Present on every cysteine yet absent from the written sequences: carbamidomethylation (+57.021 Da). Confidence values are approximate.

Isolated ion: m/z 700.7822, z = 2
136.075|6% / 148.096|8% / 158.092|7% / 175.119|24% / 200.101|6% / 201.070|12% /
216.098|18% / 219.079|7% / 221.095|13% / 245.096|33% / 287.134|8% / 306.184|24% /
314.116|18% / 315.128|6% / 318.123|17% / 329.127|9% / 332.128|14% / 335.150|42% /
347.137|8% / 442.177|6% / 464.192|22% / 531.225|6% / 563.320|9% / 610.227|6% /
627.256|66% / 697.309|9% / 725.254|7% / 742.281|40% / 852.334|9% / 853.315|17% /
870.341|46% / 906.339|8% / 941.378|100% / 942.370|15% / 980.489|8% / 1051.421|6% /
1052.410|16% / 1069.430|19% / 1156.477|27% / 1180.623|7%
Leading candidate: [Acetyl]-AMSQAQDYECR
Posterior probability: 0.99
Other contenders: none
Modifications: acetylation on the N-terminus; Elemental formula: C55H85N17O22S2; Calculated mass: 1399.5497 Da; Error: +0.1 ppm; Intensity explained: 86%; Backbone bonds with an ion: 9 of 10; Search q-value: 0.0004; Source protein: Rho GTPase-activating protein 39 (Arhgap39, G3X932); Protein positions: 2-12; Taxon: Mus musculus; Neutral mass: 1399.550 Da; Order not fixed by the main ion series: A1-M2
Peak assignments: 136.075 [imm. Y], 158.092 [y1-NH3], 175.119 [y1], 200.101 [internal QA], 201.070 [internal MS-H2O], 216.098 [internal SQ], 219.079 [internal MS], 245.096 [b2], 287.134 [internal SQA], 314.116 [b3-H2O], 315.128 [internal AQD], 318.123 [y2-NH3], 329.127 [internal MSQ-H2O], 332.128 [b3], 335.150 [y2], 347.137 [internal MSQ], 442.177 [b4-H2O], 464.192 [y3], 531.225 [b5], 610.227 [y4-NH3], 627.256 [y4], 725.254 [y5-NH3], 742.281 [y5], 852.334 [y6-H2O], 853.315 [y6-NH3], 870.341 [y6], 941.378 [y7], 1051.421 [y8-H2O], 1052.410 [y8-NH3], 1069.430 [y8], 1156.477 [y9]

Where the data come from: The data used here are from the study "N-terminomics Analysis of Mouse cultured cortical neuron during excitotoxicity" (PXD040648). Sample from Mus musculus. The sample: strain: C57BL/6; material: primary cortical neurons (embryonic, 7 days in vitro); medium: neurobasal medium with B27; extract: N-terminal peptide enrichment (TAILS); fraction: fraction 1. The enzyme used for digestion was trypsin. Instrument and fragmentation method: LTQ Orbitrap, HCD.